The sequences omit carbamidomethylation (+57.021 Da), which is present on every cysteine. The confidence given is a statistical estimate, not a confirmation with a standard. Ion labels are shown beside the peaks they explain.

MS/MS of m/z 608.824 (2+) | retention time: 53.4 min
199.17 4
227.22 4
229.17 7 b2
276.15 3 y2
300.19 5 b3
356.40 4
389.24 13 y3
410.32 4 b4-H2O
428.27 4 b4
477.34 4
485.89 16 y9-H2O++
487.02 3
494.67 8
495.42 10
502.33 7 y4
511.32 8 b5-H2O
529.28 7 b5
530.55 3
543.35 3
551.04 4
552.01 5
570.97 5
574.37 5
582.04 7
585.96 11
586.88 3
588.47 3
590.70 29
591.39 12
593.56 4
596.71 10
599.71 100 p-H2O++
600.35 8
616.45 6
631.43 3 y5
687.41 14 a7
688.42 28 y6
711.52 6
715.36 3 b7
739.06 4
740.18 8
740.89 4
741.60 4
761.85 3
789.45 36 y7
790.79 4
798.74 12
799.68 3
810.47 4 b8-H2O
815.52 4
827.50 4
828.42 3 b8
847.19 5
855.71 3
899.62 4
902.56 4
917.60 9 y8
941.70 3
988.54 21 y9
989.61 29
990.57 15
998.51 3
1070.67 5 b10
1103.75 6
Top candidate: IDAQTGEILEK, probability 99%
PTMs: none | Molecular formula: C52H89N13O20 | Calculated monoisotopic mass: 1215.6347 Da | Explained intensity: 51% | Cleavages seen: 9 of 10 | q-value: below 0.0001 | Protein match: Neutral metalloproteinase (aur, A0A0H3KFC0) | Organism: Staphylococcus aureus | Residues whose order the peaks leave open: I1-D2

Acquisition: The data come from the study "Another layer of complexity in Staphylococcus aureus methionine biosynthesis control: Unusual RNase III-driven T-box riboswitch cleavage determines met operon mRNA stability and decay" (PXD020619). The sample was taken from Staphylococcus aureus subsp. aureus str. Newman. Conditions of this sample: strain: Newman; material: cells; medium: chemically defined medium without methionine; treatment: methionine addition after methionine deprivation; dose: 10 mM methionine; time: 240 min after methionine addition; method: Orbitrap Elite, label-free. The protease used was trypsin. For these spectra the fragmentation method was CID. Expect fragment mass errors of up to 0.5 m/z.